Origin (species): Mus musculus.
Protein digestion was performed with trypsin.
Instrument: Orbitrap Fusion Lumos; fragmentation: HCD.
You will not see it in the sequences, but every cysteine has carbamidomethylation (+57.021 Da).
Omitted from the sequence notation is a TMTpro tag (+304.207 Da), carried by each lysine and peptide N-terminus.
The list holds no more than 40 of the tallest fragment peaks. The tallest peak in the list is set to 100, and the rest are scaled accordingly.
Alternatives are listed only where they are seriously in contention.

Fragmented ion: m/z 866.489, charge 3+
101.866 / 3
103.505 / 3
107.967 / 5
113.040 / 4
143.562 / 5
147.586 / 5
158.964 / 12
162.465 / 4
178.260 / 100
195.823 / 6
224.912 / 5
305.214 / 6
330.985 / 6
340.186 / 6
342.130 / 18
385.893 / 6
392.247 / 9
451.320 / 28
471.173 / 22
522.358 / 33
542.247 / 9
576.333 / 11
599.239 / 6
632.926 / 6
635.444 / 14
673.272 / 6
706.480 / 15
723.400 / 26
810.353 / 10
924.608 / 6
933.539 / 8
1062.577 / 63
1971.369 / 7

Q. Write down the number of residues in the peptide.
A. The peptide is 18 residues long.

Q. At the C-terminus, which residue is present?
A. Lysine, i.e. K.

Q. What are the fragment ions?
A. 451.320 = y1 | 522.358 = y2 | 635.444 = y3 | 706.480 = y4 | 392.247 = b1 | 576.333 = b3 | 723.400 = b4 | 933.539 = b6 | 1062.577 = b7 | 340.186 = PLE internal | 342.130 = PED internal | 471.173 = EPED internal | 305.214 = whole tag

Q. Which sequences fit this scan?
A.
1) SPSFPLEPEDEVFLAIAK - 99%

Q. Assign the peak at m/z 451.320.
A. You are looking at y1 at m/z 451.320, which corresponds to the last residue (K), charge 1+.

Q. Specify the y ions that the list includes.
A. y1, y2, y3 and y4.

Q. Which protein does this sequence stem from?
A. TBC1 domain family member 7 (Tbc1d7, Q9D0K0), residues 122 to 139.